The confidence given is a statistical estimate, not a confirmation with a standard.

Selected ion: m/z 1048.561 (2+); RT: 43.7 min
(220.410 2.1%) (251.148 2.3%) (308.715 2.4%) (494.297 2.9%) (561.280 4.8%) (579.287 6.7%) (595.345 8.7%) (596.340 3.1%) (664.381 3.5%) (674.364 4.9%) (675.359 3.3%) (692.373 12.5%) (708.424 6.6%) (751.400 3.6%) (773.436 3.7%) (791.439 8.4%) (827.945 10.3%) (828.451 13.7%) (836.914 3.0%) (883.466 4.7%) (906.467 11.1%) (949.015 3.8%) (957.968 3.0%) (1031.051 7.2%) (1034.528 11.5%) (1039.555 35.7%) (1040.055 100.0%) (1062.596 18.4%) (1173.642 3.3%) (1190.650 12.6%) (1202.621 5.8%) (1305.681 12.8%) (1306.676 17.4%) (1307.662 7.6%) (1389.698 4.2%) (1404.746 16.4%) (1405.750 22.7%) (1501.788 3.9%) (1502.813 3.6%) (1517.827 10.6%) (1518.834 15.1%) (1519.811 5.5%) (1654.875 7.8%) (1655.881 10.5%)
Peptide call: QALQ(deam)HLVDQPAWITSFLK - favoured; Q(deam)ALQHLVDQPAWITSFLK - outside chance
These differ only in where the modification sits.
From protein: Periplasmic oligopeptide-binding protein (oppA, A0A0D8FXN5); Species: Ferrimicrobium acidiphilum; Observed mass: 2095.107 Da
Annotation under the best match:
- 251.148: internal HL
- 494.297: y4
- 561.280: b5-18
- 579.287: b5
- 595.345: y5
- 664.381: a6
- 674.364: b6-18
- 692.373: b6
- 708.424: y6
- 751.400: b13^2+
- 773.436: b7-18
- 791.439: b7
- 827.945: y14^2+
- 828.451: y14^2+ isotope
- 836.914: b15-17^2+
- 883.466: y15-18^2+
- 906.467: b8
- 949.015: y16^2+
- 1034.528: b9
- 1039.555: parent-18^2+
- 1040.055: parent-17^2+
- 1062.596: y9
- 1173.642: y10-17
- 1190.650: y10
- 1202.621: b11
- 1305.681: y11
- 1306.676: y11 isotope
- 1404.746: y12
- 1405.750: y12 isotope
- 1501.788: b13
- 1517.827: y13
- 1518.834: y13 isotope
- 1654.875: y14
- 1655.881: y14 isotope

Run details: The sample originates from Ferrimicrobium acidiphilum DSM 19497. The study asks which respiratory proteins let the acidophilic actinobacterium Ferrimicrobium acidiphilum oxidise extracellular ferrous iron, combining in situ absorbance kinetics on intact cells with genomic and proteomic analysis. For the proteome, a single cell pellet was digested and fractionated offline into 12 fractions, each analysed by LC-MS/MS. Sample details: strain: DSM 19497; material: cells. Proteolysis: trypsin. The measurements used Orbitrap Fusion as the mass spectrometer and HCD for fragmentation.